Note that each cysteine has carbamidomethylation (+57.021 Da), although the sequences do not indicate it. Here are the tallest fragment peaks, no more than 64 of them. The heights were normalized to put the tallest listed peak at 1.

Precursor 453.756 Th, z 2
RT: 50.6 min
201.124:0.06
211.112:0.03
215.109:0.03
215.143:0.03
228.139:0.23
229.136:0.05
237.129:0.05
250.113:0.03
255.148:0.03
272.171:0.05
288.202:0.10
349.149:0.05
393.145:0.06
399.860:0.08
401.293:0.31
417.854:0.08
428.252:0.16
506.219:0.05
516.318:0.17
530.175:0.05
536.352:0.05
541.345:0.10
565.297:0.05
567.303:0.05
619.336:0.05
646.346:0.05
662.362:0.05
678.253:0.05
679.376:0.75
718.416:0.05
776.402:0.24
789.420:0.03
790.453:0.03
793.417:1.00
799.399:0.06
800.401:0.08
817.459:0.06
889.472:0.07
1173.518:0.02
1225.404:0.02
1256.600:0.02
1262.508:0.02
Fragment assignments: {"793.417": "y6", "679.376": "y5", "401.293": "y3", "776.402": "y6-NH3", "228.139": "b2", "516.318": "y4", "288.202": "y2", "506.219": "b4", "662.362": "y5-NH3"}
Peptide candidates:
- INYDLLR [very high]
Modified residues: none
Monoisotopic mass: 905.4971 Da
Matched intensity: 63%
Bonds covered: 5 of 6
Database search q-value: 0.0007
Neutral mass: 905.497 Da

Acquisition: The sample is from Oncorhynchus mykiss. Posterior intestinal mucosa scraped, pooled from 3 fish, lysed in urea/thiourea/CHAPS buffer, FASP digestion with trypsin/Lys-C, iRT peptides spiked; microflow C18 LC on TripleTOF 5600+, information-dependent acquisition (Top-40) for library, SWATH for quantification. Conditions of this sample: material: posterior intestinal mucosa; treatment: Yersinia ruckeri biotype 2 (A7959-11) bath exposure; time: 3 days post exposure; extract: FASP tryptic digest. The protease here was trypsin. What were the spectra measured on? TripleTOF 5600.